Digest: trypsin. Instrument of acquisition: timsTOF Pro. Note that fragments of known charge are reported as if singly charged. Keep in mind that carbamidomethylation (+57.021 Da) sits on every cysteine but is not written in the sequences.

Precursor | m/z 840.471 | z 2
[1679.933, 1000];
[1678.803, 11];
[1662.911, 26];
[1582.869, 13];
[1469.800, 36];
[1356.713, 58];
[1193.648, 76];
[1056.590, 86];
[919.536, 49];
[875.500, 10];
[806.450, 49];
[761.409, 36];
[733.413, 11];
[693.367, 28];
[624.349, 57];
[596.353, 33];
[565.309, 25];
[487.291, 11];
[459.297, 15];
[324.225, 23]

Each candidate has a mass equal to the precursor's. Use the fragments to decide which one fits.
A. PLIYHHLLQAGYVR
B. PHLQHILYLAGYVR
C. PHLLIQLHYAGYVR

Best fit: A

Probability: 0.99
Matched peaks: 565.309 is y5, 693.367 is y6, 806.450 is y7, 919.536 is y8, 1056.590 is y9, 1193.648 is y10, 1356.713 is y11, 1469.800 is y12, 1582.869 is y13, 324.225 is b3, 487.291 is b4, 624.349 is b5, 761.409 is b6, 459.297 is a4, 596.353 is a5, 733.413 is a6, 1679.933 is precursor